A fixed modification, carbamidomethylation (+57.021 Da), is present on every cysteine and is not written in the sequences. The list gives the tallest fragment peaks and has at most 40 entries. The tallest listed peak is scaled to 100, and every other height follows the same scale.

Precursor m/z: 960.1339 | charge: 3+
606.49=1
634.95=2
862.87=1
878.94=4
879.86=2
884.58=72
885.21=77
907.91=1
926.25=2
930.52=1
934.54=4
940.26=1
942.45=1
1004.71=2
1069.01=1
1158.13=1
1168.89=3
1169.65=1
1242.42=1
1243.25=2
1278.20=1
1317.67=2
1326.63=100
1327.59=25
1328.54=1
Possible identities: {"NIPAFTVQFHPEASAGPNDTGYLFER": "90%"}
Modified residues: none
Error: +2.7 ppm
Explained intensity: 82%
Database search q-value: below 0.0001
Source protein: Carbamoyl phosphate synthase small chain (carA, A0AAC9QTG3)
Location: 332-357
Protein's organism: Eubacterium limosum
Order not shown by the fragments: N1-I2, P3-F5, T6-A15, G16-D19, T20-R26
Peak identities:
y7 885.21
y11(2+) 634.95
y21(2+) 1168.89
y24(2+) +PAF 1326.63
y24(3+) 884.58

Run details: Sampled organism(s): Eubacterium limosum. Sample conditions: strain: ATCC 8486; genome: CP019962.1; material: cells; treatment: gamma-butyrobetaine as growth substrate; dose: 50 mM; medium: defined anaerobic low salt medium. Proteolytic enzyme: trypsin. These spectra were measured on Orbitrap Fusion. Fragments were measured at unit resolution, so match them within 0.5 m/z.